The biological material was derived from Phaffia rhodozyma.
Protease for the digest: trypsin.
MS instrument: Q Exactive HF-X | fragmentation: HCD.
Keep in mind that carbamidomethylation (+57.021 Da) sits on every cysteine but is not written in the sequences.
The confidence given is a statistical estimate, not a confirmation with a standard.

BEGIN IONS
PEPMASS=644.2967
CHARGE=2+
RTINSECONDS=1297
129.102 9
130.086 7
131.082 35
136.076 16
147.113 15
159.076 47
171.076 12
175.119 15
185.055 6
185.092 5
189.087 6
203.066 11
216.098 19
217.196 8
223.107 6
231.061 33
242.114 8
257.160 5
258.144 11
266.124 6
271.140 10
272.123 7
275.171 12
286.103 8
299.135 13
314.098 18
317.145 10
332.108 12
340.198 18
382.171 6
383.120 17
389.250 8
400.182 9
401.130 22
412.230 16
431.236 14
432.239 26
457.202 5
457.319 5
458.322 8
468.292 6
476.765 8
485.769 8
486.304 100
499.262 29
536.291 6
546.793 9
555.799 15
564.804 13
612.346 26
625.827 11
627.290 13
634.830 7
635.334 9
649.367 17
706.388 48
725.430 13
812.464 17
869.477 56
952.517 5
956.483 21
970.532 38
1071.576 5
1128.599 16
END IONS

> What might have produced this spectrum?
DDTSYGYPK[+114.0429]K
Est. probability: 0.99

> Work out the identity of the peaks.
m/z 129.102: y1-H2O
m/z 130.086: y1-NH3
m/z 136.076: immonium Y
m/z 147.113: y1
m/z 203.066: a2
m/z 231.061: b2
m/z 314.098: b3-H2O
m/z 332.108: b3
m/z 389.250: y2
m/z 401.130: b4-H2O
m/z 468.292: y3-H2O
m/z 486.304: y3
m/z 649.367: y4
m/z 706.388: y5
m/z 956.483: y7
Likely interfering peptide: SAGTTGSILSHQK, 2+, precursor 643.84. Ions: b2 159.076, b3 216.098, y2 275.171, b4 317.145, y3 412.230, y4 499.262, y5 612.346, y6 725.430, y7 812.464, y8 869.477, y9 970.532, y10 1071.576, y11 1128.599